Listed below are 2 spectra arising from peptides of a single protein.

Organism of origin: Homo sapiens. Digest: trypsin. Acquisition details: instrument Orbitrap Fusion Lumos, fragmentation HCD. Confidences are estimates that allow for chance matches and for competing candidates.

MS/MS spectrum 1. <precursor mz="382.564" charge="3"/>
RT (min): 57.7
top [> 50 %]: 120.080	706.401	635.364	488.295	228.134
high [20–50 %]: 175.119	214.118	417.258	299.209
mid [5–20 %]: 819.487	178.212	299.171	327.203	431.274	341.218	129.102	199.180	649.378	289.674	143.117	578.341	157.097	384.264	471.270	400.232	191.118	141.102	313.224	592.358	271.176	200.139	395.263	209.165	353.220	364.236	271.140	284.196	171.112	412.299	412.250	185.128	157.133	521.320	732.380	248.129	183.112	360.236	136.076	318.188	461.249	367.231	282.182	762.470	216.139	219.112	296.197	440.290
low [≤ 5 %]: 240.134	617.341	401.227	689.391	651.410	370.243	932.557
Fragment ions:
y(1)	175.119
y(2)	417.258
y(3)	488.295
y(4)	635.364
y(4) 2+	318.188
y(5)	706.401
y(6)	819.487
y(7)	932.557
b(2)	157.097
b(3)	214.118
b(4)	327.203
b(5)	440.290
y(2)-NH3	400.232
y(3)-NH3	471.270
a(2)	129.102
a(4)	299.209
internal GL-CO	143.117
internal LA-CO	157.133
internal GL	171.112
internal LA	185.128
internal AF-CO	191.118
internal AF	219.112
internal GGL	228.134
internal GLL	284.196
internal GGLL	341.218
internal FAK[GG]	461.249
imm F	120.080
Suggested sequence: VGGLLAFAK[GG]R
Estimated confidence: 99%
Not ruled out: n/a

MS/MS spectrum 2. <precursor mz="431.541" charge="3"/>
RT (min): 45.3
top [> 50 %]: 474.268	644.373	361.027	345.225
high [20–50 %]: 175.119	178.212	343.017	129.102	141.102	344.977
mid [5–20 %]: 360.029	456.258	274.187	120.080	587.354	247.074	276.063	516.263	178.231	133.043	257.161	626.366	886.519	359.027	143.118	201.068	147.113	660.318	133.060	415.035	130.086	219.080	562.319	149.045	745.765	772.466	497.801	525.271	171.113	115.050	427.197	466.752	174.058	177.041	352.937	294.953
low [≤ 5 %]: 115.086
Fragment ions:
y(1)	175.119
y(2)	274.187
y(3)	345.225
y(4)	474.268
y(5)	587.354
y(6)	644.373
y(7)	886.519
b(2)	247.074
y(2)-NH3	257.161
y(4)-H2O	456.258
y(6)-H2O	626.366
a(2)	219.080
internal GL-CO	143.118
internal GL	171.113
internal DC[Carbamidomethyl]	276.063
imm C(cam)	133.043
Suggested sequence: MDC[Carbamidomethyl]K[GG]GLEAVR
Estimated confidence: 99%
Not ruled out: n/a

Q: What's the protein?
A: DNA polymerase delta catalytic subunit (POLD1, P28340).

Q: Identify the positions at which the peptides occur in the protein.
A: MDCKGLEAVR (824-833), VGGLLAFAKR (999-1008).

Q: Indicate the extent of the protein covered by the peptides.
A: Coverage by residue: 20 of 1107 (2%).